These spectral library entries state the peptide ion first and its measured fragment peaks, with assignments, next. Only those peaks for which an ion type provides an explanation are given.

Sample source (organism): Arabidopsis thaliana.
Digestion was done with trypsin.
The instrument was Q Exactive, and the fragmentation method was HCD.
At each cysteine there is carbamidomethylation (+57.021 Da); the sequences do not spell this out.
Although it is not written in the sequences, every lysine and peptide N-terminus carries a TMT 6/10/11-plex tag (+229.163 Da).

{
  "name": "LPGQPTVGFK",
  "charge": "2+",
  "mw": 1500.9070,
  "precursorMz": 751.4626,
  "peaks": [[155.081, 27, "internal-PG"], [199.107, 22, "internal-PT"], [230.170, 999, "cleaved tag"], [283.139, 227, "internal-PGQ"], [315.258, 544, "a1"], [343.253, 918, "b1"], [376.275, 206, "y1"], [439.272, 39, "y6^2"], [440.308, 21, "b2"], [481.243, 28, "internal-PGQPT"], [497.329, 67, "b3"], [523.343, 106, "y2"], [571.827, 31, "y9-NH3^2"], [580.365, 457, "y3"], [597.392, 114, "a4"], [625.385, 273, "b4"], [679.434, 164, "y4"], [742.450, 32, "p-H2O^2"], [742.946, 54, "p-NH3^2"], [743.447, 62, "p-NH3^2 isotope"], [780.479, 80, "y5"], [823.483, 30, "b6"], [859.512, 24, "y6-H2O"], [877.534, 849, "y6"], [922.565, 44, "b7"], [979.577, 33, "b8"], [987.573, 25, "y7-H2O"], [988.574, 52, "y7-NH3"], [1062.605, 79, "y8"], [1126.636, 27, "b9"], [1141.659, 25, "y9-H2O"], [1142.636, 61, "y9-NH3"], [1159.664, 975, "y9"]]
}
Assignment confidence: very strong

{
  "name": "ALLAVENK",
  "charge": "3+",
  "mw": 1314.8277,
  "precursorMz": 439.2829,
  "peaks": [[201.123, 43, "internal-VE-CO"], [229.118, 21, "internal-VE"], [230.170, 296, "cleaved tag"], [273.212, 51, "a1"], [301.207, 193, "b1"], [376.275, 258, "y1"], [386.299, 78, "a2"], [414.291, 524, "b2"], [473.291, 103, "y2-NH3"], [490.318, 452, "y2"], [499.380, 86, "a3"], [527.375, 862, "b3"], [570.417, 73, "a4"], [598.412, 999, "b4"], [601.349, 150, "y3-H2O"], [619.361, 406, "y3"], [669.487, 23, "a5"], [697.481, 110, "b5"], [718.428, 39, "y4"], [826.523, 15, "b6"]]
}
Assignment confidence: very strong

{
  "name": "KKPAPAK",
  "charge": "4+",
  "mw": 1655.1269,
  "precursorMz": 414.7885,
  "peaks": [[230.170, 955, "cleaved tag"], [272.686, 151, "y3^2"], [294.217, 153, "b1^2"], [315.567, 346, "b2^3"], [347.918, 85, "b3^3"], [371.597, 369, "b4^3"], [376.276, 464, "y1"], [427.628, 80, "b6^3"], [447.313, 408, "y2"], [464.331, 184, "b2-NH3^2"], [472.846, 175, "b2^2"], [526.354, 51, "y3-H2O"], [535.361, 162, "y6^2"], [544.366, 999, "y3"], [556.892, 206, "b4^2"], [587.430, 70, "b1"], [615.405, 153, "y4"], [640.934, 64, "b6^2"], [712.456, 407, "y5"]]
}
Assignment confidence: very strong

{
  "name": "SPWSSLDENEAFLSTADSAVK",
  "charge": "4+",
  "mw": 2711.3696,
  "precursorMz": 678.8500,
  "peaks": [[120.080, 268, "immonium F"], [230.167, 170, "cleaved tag"], [317.201, 103, "b1"], [376.274, 999, "y1"], [475.344, 758, "y2"], [546.384, 211, "y3"], [600.337, 289, "b3"], [633.415, 236, "y4"], [659.367, 258, "a4"], [669.352, 110, "b4-H2O"], [687.362, 203, "b4"], [748.434, 256, "y5"], [756.385, 183, "b5-H2O"], [774.385, 270, "b5"], [819.472, 159, "y6"], [887.484, 238, "b6"], [1002.509, 162, "b7"], [1131.550, 159, "b8"]]
}
Assignment confidence: very strong